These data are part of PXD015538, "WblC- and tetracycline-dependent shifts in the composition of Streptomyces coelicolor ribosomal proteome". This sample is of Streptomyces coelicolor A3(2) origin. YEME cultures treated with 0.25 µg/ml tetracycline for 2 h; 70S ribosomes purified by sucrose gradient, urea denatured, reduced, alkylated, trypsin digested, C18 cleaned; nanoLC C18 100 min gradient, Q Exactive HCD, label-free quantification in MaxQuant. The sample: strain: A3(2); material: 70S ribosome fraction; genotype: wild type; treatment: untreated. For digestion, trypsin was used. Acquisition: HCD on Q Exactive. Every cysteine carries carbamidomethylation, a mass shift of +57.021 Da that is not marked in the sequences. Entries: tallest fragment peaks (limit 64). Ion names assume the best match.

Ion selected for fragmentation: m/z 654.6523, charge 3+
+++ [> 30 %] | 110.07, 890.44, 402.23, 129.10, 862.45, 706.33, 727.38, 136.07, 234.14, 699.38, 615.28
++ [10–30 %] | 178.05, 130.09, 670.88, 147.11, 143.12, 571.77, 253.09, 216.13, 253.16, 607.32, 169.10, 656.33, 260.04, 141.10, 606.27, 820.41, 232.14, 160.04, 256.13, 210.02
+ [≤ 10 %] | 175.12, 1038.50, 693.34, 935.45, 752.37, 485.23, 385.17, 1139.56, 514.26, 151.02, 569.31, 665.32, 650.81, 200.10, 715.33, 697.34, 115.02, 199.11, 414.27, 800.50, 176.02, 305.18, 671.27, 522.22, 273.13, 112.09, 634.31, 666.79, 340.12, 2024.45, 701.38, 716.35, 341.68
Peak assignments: 147.11 y(1), 234.14 y(2), 305.18 y(3), 402.23 y(4), 634.31 y(6), 820.41 y(8), 935.45 y(9), 569.31 b(5), 656.33 b(6), 727.38 b(7), 890.44 b(8), 514.26 b(9)^2, 571.77 b(10)^2, 615.28 b(11)^2, 715.33 b(13)^2, 129.10 y(1)-H2O, 130.09 y(1)-NH3, 216.13 y(2)-H2O, 716.35 y(7)-NH3, 253.16 b(2)-NH3, 606.27 b(11)-H2O^2, 706.33 b(13)-H2O^2, 699.38 a(7), 862.45 a(8), 141.10 PA-CO internal, 169.10 PA internal, 253.09 HD internal, 256.13 PAS internal, 340.12 HDS internal, 110.07 Imm-H, 112.09 Imm-R-NH3, 136.07 Imm-Y
Plausible peptides:
* LRNANSAYHDSVTMPASK, 99%
Precursor mass error: -3.8 ppm; Share of listed intensity explained: 75%; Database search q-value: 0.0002; Order taken from the database: L1-N5